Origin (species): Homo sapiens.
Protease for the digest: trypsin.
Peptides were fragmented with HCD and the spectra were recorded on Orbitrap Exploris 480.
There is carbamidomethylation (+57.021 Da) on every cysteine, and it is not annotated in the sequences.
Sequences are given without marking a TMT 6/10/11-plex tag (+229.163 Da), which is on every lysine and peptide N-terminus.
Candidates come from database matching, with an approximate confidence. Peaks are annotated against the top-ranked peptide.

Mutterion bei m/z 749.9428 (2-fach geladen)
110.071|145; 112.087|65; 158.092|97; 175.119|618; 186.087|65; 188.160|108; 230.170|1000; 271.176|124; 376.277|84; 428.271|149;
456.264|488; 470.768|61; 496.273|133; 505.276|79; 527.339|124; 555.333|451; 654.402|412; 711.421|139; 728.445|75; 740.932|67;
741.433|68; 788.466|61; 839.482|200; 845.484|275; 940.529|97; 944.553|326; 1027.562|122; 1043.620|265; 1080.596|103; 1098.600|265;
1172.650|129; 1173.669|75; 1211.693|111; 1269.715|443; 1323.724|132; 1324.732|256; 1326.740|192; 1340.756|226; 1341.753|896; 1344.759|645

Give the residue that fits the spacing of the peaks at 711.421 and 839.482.
Between the peaks lies a gap of 128.061, matching glutamine (Q), for which the residue mass is 128.059.

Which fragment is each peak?
175.12 [y1 +R] | 788.47 [y7] | 845.48 [y8 +G] | 944.55 [y9 +V] | 1043.62 [y10 +V] | 456.26 [b2 +PE] | 555.33 [b3 +V] | 654.40 [b4 +V] | 711.42 [b5 +G] | 839.48 [b6 +Q] | 940.53 [b7 +T] | 1027.56 [b8 +S] | 1098.60 [b9 +A] | 1211.69 [b10 +L] | 158.09 [y1-NH3] | 271.18 [y2-NH3] | 1080.60 [b9-H2O] | 428.27 [a2] | 527.34 [a3] | 740.93 [precursor-H2O^2+] | 741.43 [precursor-NH3^2+] | 186.09 [internal GQ] | 112.09 [Imm-R-NH3] | 230.17 [intact tag]

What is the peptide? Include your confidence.
PEVVGQTSALLR (confidence 0.99)

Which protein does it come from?
Retinol-binding protein 3 (RBP3, P10745), residues 654 to 665.

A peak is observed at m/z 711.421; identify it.
m/z 711.421 is identified as b5, representing the first 5 residues (PEVVG), charge 1+.

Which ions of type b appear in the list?
b2, b3, b4, b5, b6, b7, b8, b9 and b10.

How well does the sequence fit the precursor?
Error -0.5 ppm vs. calculated m/z 749.9432.